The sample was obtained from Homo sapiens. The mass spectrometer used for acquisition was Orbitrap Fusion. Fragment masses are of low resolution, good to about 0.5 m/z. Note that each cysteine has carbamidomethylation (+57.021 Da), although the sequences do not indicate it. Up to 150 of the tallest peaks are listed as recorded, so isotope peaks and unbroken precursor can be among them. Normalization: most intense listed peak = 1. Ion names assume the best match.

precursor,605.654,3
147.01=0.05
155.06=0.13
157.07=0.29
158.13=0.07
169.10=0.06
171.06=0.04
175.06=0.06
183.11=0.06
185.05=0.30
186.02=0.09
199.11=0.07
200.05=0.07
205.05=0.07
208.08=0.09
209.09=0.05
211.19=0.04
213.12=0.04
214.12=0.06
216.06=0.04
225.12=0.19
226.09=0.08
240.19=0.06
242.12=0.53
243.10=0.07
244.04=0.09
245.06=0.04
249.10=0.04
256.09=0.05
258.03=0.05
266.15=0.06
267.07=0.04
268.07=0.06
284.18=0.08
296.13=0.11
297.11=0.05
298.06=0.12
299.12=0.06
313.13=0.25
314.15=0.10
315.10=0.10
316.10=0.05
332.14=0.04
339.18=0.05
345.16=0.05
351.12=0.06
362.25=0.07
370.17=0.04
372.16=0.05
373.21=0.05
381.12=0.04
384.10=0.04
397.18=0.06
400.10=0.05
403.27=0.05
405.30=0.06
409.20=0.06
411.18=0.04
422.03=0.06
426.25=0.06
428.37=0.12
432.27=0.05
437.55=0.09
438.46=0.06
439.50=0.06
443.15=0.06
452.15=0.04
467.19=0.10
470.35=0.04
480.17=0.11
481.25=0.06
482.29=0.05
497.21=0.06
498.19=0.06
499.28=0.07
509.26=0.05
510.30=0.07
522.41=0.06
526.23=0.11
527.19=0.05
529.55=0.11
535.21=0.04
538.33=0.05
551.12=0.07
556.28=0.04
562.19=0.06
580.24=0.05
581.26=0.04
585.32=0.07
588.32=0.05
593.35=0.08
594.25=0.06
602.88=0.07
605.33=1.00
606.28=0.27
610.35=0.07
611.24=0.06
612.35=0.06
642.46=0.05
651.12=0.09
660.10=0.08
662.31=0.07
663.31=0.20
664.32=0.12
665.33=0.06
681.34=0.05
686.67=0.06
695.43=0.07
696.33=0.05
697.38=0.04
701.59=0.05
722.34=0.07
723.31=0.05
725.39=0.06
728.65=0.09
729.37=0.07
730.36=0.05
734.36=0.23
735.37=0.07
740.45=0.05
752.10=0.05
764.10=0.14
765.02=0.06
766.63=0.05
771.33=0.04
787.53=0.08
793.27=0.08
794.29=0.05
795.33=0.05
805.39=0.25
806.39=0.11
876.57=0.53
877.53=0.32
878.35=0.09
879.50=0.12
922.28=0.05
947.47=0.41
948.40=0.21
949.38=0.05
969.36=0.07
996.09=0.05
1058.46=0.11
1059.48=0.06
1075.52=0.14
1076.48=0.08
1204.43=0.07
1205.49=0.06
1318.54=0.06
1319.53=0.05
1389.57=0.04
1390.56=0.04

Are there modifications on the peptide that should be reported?
Yes, it is modified: a heavy SILAC label on K17.

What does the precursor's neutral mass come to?
That works out to 1813.940 Da: (m/z − 1.00728) × 3.

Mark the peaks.
y1	155.06
y2	284.18
y3	397.18
y4	526.23
y5	663.31
y5++	332.14
y6	734.36
y7	805.39
y8	876.57
y9	947.47
y10	1075.52
y10++	538.33
y11++	602.88
y12	1318.54
y13	1389.57
y13++	695.43
y14++	752.10
y15++	787.53
b2	242.12
b3	313.13
b3++	157.07
b4	426.25
b7	740.45
b9++	470.35
b15++	766.63
y2-H2O	266.15
y4-NH3	509.26
b2-NH3	225.12
b3-NH3	296.13
b4-NH3	409.20
b6-H2O	593.35
b7-H2O	722.34
a2	214.12
y4 isotope	527.19
y5 isotope	664.32
y6 isotope	735.37
y7 isotope	806.39
y8 isotope	877.53
y9 isotope	948.40
y10 isotope	1076.48
y12 isotope	1319.53
y13 isotope	1390.56

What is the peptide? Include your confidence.
LQALANEQAAAAHELEK(+8)
P(correct): 99%
Alternatives: -

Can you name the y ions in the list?
y1, y2, y3, y4, y5, y6, y7, y8, y9, y10, y11, y12, y13, y14 and y15.

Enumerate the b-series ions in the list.
b2, b3, b4, b7, b9 and b15.

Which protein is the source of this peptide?
Kinectin (KTN1, Q86UP2), residues 654 to 670.

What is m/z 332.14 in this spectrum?
That peak, m/z 332.14, is y5++: the last 5 residues (HELEK), charge 2+.